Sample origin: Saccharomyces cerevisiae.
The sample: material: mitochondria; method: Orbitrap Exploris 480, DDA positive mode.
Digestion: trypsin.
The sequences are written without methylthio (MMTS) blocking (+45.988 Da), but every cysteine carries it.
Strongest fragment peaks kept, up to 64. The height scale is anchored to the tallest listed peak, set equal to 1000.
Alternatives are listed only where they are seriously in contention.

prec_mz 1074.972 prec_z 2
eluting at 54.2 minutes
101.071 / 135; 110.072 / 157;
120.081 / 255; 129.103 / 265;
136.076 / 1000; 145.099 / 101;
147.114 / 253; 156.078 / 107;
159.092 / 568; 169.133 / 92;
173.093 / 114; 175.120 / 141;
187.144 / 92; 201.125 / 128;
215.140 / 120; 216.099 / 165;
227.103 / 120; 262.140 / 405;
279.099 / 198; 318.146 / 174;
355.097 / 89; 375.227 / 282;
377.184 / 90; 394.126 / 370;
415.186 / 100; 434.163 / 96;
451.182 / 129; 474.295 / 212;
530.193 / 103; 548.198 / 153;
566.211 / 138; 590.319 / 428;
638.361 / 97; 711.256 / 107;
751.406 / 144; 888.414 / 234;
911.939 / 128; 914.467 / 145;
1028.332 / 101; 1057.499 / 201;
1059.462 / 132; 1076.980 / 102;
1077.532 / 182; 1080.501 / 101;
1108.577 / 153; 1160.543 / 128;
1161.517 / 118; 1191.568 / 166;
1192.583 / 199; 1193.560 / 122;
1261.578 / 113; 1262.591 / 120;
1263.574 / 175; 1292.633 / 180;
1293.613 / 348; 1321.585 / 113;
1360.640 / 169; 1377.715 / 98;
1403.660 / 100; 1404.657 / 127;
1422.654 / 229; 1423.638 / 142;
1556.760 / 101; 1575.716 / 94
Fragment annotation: y1 +K at 147.114 | y2 +D at 262.140 | y3 +I at 375.227 | y4 +V at 474.295 | y6 +NY at 751.406 | y7 +Y at 914.467 | y8 +Y at 1077.532 | y9 +N at 1191.568 | y10 +T at 1292.633 | b2 +AT at 173.093 | b4 +YD at 451.182 | b5 +D at 566.211 | y1-H2O at 129.103 | y11-NH3 at 1403.660 | b3-H2O at 318.146 | b5-H2O at 548.198 | b6-H2O at 711.256 | a2 at 145.099 | internal NYV at 377.184 | internal YDD at 394.126 | imm. Q at 101.071 | imm. Y at 136.076 | y11-NH3 isotope at 1404.657
Likeliest peptide: ATYDDYQTNYYNYVIDK (prob. 0.99)
Mods: none
Calculated monoisotopic mass: 2147.9324 Da
Matched intensity: 43%
Bond coverage: 12 of 16
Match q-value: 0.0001
Organism: Saccharomyces cerevisiae
Neutral mass: 2147.929 Da